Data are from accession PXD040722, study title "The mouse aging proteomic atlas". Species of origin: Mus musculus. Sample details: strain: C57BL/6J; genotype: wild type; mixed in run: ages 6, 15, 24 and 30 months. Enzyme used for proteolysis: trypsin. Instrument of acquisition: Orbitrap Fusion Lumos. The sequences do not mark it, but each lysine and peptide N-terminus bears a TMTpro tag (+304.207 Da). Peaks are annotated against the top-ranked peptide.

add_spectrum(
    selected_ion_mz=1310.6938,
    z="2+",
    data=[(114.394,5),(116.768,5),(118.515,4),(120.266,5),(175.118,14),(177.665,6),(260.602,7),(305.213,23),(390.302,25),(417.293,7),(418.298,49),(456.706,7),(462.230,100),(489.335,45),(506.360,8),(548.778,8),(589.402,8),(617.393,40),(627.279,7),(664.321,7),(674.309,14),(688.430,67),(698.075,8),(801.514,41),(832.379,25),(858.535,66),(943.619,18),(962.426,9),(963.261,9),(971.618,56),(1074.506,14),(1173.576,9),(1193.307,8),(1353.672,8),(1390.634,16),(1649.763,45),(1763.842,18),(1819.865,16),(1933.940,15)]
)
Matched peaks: 175.118 y1 +R | 462.230 y4 +GTE | 674.309 y6 +PD | 832.379 y8 +AS | 1074.506 y10 +IE | 1173.576 y11 +V | 1649.763 y15 | 1819.865 y17 +GL | 418.298 b1 +L | 489.335 b2 +A | 617.393 b3 +Q | 688.430 b4 +A | 801.514 b5 +L | 858.535 b6 +G | 971.618 b7 +L | 390.302 a1 | 589.402 a3 | 943.619 a7 | 305.213 tag ion
Likeliest peptide: LAQALGLPYSEVIEASPDGTER (99%)
Formula: C109[13C]7H187N27[15N]2O39 | Mass error: +0.5 ppm | Intensity explained: 80% | Cleavages seen: 13 of 21 | From protein: Probable leucine--tRNA ligase, mitochondrial (Lars2, Q8VDC0) | Location: 385-406 | Measured neutral mass: 2619.373 Da | Stretches of unproven order: P8-E11, I13-E14, A15-S16, P17-D18, G19-E21